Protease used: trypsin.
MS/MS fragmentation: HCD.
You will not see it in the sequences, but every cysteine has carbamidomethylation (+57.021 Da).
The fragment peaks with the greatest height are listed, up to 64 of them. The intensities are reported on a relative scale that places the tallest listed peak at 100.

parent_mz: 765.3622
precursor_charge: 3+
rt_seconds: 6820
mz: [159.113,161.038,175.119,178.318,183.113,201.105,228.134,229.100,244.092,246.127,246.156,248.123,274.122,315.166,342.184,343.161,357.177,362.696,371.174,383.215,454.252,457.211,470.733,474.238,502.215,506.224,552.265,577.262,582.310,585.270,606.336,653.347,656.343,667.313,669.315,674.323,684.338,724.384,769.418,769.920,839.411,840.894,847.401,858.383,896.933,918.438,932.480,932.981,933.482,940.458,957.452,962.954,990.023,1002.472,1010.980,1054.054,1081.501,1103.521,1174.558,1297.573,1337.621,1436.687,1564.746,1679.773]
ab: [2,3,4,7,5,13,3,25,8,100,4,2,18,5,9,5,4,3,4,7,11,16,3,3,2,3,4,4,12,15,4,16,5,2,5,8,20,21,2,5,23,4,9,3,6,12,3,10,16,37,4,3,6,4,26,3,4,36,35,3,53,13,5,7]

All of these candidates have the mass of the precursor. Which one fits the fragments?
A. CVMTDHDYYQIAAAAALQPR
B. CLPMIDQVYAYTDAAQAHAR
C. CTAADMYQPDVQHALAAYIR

Answer: B (CLPMIDQVYAYTDAAQAHAR). Number of matched b and y ions: 1 for A, 26 for B and 1 for C.

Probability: 0.99
Fragment ions:
m/z 175.119: y1+
m/z 246.156: y2+
m/z 383.215: y3+
m/z 454.252: y4+
m/z 582.310: y5+
m/z 653.347: y6+
m/z 724.384: y7+
m/z 362.696: y7++
m/z 839.411: y8+
m/z 940.458: y9+
m/z 470.733: y9++
m/z 1103.521: y10+
m/z 552.265: y10++
m/z 1174.558: y11+
m/z 1337.621: y12+
m/z 669.315: y12++
m/z 1436.687: y13+
m/z 1564.746: y14+
m/z 1679.773: y15+
m/z 896.933: y16++
m/z 1010.980: y18++
m/z 674.323: y18+++
m/z 274.122: b2+
m/z 371.174: b3+
m/z 502.215: b4+
m/z 858.383: b7+
m/z 957.452: b8+
m/z 1002.472: y18-NH3++
m/z 246.127: a2+
m/z 201.105: int(PM-CO)
m/z 228.134: int(QV)
m/z 229.100: int(PM)
m/z 244.092: int(DQ)
m/z 342.184: int(LPM)
m/z 343.161: int(DQV)
m/z 357.177: int(IDQ)
m/z 457.211: int(PMID)
m/z 506.224: int(DQVY)
m/z 585.270: int(PMIDQ)
m/z 684.338: int(PMIDQV)